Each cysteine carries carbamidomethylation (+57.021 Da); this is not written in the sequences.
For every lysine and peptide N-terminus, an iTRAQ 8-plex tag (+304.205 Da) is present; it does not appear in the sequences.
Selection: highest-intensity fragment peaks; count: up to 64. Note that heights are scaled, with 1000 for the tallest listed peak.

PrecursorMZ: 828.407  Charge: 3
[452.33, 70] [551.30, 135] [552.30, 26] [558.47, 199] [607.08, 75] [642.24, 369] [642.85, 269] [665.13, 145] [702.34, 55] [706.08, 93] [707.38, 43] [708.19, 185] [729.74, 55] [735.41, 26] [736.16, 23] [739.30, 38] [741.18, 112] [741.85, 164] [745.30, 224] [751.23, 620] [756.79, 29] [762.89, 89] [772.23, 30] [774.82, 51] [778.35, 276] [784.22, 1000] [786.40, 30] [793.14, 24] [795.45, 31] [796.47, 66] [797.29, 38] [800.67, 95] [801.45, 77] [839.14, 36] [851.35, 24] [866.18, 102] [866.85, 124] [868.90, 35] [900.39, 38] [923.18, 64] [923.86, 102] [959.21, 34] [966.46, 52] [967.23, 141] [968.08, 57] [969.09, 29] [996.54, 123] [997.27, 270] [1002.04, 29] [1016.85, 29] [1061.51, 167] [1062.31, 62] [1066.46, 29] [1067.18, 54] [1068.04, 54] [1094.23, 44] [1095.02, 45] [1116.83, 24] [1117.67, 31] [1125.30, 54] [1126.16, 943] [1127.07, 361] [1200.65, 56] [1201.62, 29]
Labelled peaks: 762.89 y13++, 967.23 y17++, 452.33 b1, 551.30 b2, 745.30 b4, 558.47 b7++, 642.24 b9++, 741.85 b11++, 866.85 b13++, 923.86 b14++, 997.27 b15++, 1061.51 b16++, 1126.16 b17++, 552.30 b2 M+1
Best candidate: FVPPVDRPAPTYSNM(ox)EEVD
Probability correct: 99%
Chemical formula: C103[13C]7H167N26[15N]O36S | Source protein: ubiquitinyl hydrolase 1 (Usp19, A0A0G2JVN4) | Residues: 1304-1322 | Measured neutral mass: 2482.199 Da | Order not shown by the fragments: V5-D6, P8-A9, P10-T11, Y12-S13, V18-D19

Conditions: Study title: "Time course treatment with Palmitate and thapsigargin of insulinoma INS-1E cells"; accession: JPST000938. Source organism: Rattus rattus. Conditions of this sample: material: INS-1E insulinoma cells; strain: INS-1E. Digestion was done with trypsin. Data were collected with CID fragmentation on LTQ Orbitrap Velos. Fragment m/z values are accurate only to about 0.5.